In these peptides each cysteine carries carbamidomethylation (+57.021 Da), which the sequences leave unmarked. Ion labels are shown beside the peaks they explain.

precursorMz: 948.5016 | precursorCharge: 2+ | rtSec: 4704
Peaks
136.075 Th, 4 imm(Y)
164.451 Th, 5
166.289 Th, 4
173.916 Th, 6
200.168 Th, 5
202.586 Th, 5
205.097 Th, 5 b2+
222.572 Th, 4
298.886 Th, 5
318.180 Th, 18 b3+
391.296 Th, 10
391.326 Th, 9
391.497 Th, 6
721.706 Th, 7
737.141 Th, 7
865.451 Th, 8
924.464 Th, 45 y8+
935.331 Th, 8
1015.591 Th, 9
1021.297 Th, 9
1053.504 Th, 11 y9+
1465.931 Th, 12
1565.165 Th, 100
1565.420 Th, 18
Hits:
- GFLVAELIEPESSYITK | probable
Elemental formula: C88H138N18O28
Error: -2.2 ppm
Intensity explained: 26%
Cleavages seen: 4 of 16
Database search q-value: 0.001

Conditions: Sample species: Schistosoma mansoni. Sample details: material: esophageal fragment of adult worm; time: adult, 45 days after mouse infection. Digestion: trypsin. Measurements were performed with Q Exactive HF as the instrument.